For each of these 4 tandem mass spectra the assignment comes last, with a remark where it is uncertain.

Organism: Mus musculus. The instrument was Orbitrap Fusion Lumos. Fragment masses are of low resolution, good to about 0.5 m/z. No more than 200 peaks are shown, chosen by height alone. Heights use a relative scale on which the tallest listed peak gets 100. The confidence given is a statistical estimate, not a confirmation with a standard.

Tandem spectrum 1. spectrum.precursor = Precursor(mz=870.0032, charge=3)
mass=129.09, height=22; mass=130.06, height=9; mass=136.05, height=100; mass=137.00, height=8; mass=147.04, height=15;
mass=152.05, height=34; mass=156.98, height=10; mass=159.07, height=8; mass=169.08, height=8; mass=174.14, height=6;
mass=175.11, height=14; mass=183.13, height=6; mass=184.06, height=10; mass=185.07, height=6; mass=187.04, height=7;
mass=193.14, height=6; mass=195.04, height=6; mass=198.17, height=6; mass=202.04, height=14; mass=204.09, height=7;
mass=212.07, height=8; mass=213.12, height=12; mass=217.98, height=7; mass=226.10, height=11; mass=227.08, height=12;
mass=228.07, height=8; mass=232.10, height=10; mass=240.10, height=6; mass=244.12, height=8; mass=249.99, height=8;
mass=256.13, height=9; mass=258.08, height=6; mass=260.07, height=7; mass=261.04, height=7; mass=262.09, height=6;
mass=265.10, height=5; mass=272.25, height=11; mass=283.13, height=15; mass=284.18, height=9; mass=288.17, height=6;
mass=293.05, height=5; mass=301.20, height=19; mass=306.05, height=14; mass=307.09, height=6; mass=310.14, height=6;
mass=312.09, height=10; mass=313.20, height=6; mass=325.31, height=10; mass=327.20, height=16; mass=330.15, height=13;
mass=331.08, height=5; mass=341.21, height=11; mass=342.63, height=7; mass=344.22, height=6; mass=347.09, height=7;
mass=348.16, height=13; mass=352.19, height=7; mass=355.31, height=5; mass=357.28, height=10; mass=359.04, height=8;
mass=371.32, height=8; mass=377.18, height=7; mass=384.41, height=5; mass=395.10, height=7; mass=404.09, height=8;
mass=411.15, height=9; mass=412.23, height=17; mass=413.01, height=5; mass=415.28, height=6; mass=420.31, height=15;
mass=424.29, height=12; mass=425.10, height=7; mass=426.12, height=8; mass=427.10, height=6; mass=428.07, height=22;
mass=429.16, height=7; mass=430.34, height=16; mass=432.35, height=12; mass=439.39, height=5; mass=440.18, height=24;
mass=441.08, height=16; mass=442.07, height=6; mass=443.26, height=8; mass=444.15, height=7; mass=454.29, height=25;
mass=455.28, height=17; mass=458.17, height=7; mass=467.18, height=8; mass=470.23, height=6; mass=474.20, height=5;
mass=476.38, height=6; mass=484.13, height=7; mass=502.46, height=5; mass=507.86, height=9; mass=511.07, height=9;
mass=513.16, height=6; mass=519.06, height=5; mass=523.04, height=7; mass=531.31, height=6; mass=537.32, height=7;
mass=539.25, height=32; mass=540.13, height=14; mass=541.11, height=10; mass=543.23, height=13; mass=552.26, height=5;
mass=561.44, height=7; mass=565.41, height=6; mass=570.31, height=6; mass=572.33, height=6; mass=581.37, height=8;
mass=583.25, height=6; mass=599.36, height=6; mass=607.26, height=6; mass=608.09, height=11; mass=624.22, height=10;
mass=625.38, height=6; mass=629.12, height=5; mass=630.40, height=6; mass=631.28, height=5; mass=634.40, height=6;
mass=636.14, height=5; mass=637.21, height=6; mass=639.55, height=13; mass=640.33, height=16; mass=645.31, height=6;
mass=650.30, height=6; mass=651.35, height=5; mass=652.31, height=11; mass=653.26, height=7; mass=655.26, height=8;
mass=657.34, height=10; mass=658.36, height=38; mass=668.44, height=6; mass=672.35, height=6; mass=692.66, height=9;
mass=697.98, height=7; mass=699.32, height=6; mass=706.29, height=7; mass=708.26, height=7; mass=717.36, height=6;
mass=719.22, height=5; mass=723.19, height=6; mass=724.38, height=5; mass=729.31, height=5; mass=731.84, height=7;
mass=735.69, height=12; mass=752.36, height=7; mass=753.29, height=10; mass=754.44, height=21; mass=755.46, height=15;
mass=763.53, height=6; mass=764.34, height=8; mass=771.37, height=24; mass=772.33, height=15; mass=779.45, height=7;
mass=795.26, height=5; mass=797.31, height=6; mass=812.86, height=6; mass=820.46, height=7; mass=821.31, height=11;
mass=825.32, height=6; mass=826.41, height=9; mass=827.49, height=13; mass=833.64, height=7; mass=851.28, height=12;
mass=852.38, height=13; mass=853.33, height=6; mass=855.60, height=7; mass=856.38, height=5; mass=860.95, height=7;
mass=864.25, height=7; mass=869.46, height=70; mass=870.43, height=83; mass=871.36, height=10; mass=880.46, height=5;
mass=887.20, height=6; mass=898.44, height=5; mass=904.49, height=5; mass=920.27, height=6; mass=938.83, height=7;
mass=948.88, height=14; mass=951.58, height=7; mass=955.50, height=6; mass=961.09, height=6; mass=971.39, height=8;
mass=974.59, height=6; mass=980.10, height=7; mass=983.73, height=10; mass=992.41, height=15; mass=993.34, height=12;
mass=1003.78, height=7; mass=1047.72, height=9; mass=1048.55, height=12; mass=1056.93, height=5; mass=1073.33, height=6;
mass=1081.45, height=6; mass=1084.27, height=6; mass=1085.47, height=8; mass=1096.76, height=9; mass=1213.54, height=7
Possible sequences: unidentified

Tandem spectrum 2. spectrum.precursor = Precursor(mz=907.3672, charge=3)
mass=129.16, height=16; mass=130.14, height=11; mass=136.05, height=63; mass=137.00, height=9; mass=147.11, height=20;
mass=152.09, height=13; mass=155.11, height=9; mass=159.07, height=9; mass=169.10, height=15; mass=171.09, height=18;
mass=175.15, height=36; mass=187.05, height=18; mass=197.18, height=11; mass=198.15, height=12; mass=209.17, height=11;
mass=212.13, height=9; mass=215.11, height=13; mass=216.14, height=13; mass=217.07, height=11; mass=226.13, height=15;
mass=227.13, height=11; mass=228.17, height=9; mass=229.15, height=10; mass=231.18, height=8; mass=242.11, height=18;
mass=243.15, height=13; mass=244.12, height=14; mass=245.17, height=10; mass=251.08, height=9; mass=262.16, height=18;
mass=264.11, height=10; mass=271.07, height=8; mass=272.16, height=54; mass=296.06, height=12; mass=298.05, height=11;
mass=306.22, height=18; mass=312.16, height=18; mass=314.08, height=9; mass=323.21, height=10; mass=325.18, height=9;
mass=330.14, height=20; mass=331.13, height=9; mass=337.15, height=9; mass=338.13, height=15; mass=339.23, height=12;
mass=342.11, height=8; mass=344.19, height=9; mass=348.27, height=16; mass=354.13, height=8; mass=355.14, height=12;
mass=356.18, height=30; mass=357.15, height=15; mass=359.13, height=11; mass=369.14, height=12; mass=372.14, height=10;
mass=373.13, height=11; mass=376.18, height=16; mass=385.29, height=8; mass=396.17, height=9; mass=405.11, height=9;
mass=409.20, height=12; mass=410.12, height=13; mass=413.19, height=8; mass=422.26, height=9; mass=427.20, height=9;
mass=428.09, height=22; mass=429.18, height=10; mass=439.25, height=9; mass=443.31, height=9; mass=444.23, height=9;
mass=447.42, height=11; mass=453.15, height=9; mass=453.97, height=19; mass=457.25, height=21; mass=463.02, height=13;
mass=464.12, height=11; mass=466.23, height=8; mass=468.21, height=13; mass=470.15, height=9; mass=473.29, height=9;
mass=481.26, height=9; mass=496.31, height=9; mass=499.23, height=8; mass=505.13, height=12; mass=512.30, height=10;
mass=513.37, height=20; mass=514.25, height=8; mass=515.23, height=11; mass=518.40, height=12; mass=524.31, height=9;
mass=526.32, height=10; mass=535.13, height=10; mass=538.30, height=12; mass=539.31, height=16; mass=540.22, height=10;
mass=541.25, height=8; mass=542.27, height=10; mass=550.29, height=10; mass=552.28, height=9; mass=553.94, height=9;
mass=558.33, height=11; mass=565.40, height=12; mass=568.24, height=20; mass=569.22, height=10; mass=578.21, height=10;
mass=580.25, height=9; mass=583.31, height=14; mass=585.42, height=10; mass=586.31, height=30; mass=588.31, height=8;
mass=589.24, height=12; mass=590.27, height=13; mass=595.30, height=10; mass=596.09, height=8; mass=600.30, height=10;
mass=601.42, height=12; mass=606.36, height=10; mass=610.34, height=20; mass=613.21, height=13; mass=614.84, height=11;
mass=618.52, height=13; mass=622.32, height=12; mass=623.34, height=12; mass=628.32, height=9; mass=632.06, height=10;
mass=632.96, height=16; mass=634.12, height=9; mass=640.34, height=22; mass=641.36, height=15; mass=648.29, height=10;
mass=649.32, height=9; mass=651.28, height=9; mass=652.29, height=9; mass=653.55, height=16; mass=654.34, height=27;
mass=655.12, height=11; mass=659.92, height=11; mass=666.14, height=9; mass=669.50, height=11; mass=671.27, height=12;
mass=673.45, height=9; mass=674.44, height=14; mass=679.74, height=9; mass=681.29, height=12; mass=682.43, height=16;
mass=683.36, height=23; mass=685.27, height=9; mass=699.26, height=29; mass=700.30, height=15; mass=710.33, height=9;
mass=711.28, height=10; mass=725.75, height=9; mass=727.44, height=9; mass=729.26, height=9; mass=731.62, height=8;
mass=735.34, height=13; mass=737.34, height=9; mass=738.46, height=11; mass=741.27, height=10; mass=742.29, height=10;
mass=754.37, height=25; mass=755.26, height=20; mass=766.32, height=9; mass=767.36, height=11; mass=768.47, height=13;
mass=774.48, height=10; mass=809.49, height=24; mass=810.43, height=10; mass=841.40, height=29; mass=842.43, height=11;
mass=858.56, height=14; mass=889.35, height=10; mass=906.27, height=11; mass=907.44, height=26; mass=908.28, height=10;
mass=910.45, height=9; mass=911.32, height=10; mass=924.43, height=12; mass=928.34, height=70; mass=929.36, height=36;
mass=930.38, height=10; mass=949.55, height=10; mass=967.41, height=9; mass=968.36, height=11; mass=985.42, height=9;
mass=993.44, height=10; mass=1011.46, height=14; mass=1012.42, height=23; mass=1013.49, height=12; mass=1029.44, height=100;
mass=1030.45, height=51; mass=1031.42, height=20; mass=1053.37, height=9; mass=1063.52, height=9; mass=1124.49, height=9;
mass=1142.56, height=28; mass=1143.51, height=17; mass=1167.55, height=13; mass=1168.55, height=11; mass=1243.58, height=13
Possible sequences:
1. AFHTEIS[Phospho]SS[Phospho]ENNTLTSSNTYNSR 30%
2. AFHTEIS[Phospho]S[Phospho]SENNTLTSSNTYNSR 30%
3. AFHTEISS[Phospho]S[Phospho]ENNTLTSSNTYNSR 25%
Positional isomers that this scan does not fully resolve.
Fragment annotation under the best match: 136.05 Y immonium, 175.15 y1, 262.16 y2, 356.18 b3, 376.18 y3, 439.25 b4-H2O, 457.25 b4, 539.31 y4, 568.24 b5-H2O, 569.22 b5-H2O isotope, 586.31 b5, 622.32 y11^2+ or y5-H2O, 640.34 y5, 682.43 b11^2+, 754.37 y6, 841.40 y7, 842.43 y7 isotope, 928.34 y8, 929.36 y8 isotope, 1011.46 y17^2+ or y9-H2O, 1029.44 y9, 1030.45 y9 isotope, 1142.56 y10, 1143.51 y10 isotope, 1243.58 y11

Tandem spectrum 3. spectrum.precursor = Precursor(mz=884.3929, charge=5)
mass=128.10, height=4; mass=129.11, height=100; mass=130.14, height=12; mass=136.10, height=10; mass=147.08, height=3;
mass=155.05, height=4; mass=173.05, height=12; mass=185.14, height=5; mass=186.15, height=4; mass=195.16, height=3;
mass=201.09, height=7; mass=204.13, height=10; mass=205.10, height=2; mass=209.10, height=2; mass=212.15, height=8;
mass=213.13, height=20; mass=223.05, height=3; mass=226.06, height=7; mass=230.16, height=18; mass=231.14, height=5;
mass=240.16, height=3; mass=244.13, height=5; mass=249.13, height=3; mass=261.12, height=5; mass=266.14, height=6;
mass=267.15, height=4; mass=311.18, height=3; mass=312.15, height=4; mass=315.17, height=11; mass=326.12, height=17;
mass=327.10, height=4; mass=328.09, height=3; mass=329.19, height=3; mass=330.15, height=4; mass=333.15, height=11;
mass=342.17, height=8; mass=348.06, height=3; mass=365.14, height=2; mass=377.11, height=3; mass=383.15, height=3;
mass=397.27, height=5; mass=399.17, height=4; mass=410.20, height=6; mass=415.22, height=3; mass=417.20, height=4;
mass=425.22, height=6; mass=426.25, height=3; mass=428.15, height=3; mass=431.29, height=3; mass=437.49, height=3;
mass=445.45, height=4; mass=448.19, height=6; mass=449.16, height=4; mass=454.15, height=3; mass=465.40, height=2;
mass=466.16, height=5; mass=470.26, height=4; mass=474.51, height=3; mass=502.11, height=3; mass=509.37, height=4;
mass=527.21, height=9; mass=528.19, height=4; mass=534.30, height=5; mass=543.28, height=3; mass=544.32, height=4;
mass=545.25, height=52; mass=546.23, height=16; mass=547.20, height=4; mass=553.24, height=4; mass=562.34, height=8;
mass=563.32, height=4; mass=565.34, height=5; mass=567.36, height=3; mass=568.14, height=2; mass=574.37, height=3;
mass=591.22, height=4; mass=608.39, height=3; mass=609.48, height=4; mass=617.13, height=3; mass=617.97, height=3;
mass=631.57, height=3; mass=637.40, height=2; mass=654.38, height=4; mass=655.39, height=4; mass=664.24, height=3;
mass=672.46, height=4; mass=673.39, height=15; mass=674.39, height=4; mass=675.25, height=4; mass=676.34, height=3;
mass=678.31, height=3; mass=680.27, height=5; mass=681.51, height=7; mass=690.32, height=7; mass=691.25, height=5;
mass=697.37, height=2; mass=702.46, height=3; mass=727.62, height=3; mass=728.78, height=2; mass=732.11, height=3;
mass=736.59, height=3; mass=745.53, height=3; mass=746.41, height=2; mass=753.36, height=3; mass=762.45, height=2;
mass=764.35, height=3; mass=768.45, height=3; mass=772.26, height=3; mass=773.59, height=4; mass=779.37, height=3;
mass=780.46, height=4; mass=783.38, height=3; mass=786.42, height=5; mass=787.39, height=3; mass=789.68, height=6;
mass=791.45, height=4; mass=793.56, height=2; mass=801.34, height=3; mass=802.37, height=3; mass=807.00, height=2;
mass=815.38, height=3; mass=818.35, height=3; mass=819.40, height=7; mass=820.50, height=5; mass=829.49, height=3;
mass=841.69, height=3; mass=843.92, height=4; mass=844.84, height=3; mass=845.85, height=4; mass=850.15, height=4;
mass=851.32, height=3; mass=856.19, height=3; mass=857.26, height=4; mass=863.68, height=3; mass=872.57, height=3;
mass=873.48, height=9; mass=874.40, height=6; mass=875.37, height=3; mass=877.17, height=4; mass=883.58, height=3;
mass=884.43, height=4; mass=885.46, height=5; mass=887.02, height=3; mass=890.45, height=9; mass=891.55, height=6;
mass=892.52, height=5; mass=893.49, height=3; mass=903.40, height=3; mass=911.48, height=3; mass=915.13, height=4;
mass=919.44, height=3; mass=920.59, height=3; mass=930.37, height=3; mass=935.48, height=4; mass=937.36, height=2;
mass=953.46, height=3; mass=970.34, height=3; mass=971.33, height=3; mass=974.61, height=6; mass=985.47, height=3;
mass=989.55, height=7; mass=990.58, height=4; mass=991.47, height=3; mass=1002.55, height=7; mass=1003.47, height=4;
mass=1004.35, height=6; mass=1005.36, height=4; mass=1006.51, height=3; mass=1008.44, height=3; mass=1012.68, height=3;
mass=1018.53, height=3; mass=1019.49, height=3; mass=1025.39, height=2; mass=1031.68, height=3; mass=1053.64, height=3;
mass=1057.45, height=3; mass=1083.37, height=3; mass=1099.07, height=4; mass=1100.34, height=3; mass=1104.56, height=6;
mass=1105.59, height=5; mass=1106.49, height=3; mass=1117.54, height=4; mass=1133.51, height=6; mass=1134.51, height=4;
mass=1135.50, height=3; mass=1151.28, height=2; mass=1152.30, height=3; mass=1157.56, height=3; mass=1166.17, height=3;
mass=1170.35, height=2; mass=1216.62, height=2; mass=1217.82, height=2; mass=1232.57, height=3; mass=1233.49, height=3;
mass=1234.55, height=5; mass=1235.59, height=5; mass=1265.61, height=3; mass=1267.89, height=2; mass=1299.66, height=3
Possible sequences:
1. VTKPDLVHQEAVDKEES[Phospho]YESSGEHES[Phospho]LTMESLKPDEGK 20%
2. VTKPDLVHQEAVDKEESYES[Phospho]SGEHES[Phospho]LTMESLKPDEGK 15%
3. VTKPDLVHQEAVDKEESYESS[Phospho]GEHES[Phospho]LTMESLKPDEGK 15%
4. VTKPDLVHQEAVDKEES[Phospho]YES[Phospho]SGEHESLTMESLKPDEGK 10%
Positional isomers that this scan does not fully resolve.
Fragment annotation under the best match: 129.11 y1-H2O, 136.10 Y immonium, 147.08 y1, 173.05 a2, 201.09 b2, 204.13 y2, 315.17 y3-H2O, 329.19 b3, 333.15 y3, 448.19 y4, 527.21 y5-H2O, 545.25 y5, 546.23 y5 isotope, 654.38 b6, 673.39 y6, 674.39 y6 isotope, 786.42 y7, 787.39 y7 isotope, 873.48 y8, 874.40 y8 isotope, 890.45 b8, 1002.55 y9, 1003.47 y9 isotope, 1018.53 b9, 1133.51 y10, 1134.51 y10 isotope, 1234.55 y11

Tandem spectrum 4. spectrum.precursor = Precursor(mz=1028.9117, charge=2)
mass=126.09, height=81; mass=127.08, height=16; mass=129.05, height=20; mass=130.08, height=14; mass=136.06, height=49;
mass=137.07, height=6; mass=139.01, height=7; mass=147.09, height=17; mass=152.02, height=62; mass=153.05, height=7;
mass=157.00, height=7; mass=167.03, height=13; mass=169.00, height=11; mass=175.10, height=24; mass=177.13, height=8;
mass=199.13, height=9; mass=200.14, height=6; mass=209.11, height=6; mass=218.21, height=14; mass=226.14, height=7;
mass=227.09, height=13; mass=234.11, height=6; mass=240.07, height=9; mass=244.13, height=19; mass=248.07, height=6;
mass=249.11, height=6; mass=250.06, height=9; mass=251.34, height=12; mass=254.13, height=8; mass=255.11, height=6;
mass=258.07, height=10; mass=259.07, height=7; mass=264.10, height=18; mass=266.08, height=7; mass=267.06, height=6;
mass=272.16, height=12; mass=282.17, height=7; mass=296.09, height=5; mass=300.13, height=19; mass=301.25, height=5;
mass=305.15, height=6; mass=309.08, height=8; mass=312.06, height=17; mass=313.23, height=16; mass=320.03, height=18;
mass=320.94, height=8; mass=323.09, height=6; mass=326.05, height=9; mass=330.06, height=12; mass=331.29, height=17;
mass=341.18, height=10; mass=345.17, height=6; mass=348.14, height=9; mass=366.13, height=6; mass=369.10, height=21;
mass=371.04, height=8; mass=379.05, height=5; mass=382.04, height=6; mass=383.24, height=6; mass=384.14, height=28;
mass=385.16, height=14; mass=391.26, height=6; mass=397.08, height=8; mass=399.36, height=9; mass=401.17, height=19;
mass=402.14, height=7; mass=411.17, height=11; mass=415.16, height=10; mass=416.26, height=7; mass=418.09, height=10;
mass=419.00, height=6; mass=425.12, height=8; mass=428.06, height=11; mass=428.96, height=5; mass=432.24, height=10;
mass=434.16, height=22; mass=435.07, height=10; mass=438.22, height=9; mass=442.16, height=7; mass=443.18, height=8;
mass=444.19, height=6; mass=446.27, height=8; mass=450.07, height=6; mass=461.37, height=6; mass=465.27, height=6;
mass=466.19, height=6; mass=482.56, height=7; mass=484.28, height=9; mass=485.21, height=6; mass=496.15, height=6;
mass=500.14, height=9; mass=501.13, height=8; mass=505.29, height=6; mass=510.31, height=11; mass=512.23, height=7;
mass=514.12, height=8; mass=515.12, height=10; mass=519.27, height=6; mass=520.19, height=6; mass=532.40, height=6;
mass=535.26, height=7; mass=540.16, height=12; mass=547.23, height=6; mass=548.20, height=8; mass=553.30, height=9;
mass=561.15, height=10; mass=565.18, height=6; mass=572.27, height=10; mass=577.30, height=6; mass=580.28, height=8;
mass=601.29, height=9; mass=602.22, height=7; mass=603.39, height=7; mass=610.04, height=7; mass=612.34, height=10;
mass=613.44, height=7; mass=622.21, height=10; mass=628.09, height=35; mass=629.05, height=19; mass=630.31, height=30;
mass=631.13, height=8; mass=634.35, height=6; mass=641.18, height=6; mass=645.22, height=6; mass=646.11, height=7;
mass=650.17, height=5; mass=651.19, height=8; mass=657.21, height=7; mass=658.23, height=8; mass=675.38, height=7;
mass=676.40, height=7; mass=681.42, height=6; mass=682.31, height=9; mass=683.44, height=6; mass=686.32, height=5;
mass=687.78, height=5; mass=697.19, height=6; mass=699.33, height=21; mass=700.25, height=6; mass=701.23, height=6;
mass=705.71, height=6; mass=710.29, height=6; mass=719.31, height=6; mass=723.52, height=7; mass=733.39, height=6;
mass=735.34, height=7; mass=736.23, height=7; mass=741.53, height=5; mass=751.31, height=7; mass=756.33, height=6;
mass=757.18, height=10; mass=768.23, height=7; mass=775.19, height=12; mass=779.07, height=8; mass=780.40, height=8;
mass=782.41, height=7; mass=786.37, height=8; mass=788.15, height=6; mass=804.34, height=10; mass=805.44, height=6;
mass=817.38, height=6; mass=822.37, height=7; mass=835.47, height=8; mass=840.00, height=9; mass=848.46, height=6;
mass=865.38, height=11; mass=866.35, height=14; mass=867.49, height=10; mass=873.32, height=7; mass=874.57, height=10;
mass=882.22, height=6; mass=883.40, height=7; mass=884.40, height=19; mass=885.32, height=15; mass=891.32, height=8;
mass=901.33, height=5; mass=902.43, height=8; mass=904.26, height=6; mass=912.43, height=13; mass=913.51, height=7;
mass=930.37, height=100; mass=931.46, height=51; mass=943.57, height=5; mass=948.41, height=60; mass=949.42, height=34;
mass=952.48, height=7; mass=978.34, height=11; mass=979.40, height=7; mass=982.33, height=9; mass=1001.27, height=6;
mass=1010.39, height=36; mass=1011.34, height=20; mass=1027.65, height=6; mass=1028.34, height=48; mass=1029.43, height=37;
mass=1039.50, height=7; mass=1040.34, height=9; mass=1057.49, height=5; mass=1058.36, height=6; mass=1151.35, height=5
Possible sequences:
1. KDS[Phospho]FSQESSPSS[Phospho]PSDLAK 45%
2. KDS[Phospho]FSQESSPS[Phospho]SPSDLAK 15%
3. KDS[Phospho]FSQESSPSSPS[Phospho]DLAK 10%
4. KDSFSQES[Phospho]SPSS[Phospho]PSDLAK 5%
Positional isomers that this scan does not fully resolve.
Fragment annotation under the best match: 129.05 y1-H2O, 147.09 y1, 218.21 y2, 226.14 b2-H2O, 227.09 b2-NH3, 244.13 b2, 331.29 y3, 411.17 b3, 446.27 y4, 540.16 b4-H2O, 547.23 b5-H3PO4, 612.34 y6-H2O, 628.09 b5-NH3, 629.05 b5-NH3 isotope, 630.31 y6, 631.13 y6 isotope, 645.22 b5, 675.38 b6-H3PO4, 699.33 y7-H3PO4, 700.25 y7-H3PO4 isotope, 756.33 b6-NH3, 786.37 y8-H3PO4, 804.34 b7-H3PO4, 805.44 b7-H3PO4 isotope, 866.35 y8-H2O, 883.40 y9-H3PO4, 884.40 y8 or b7-H2O, 891.32 b8-H3PO4, 902.43 b7, 978.34 b9-H3PO4, 979.40 b9-H3PO4 isotope, 1057.49 y11-H3PO4, 1058.36 b9-H2O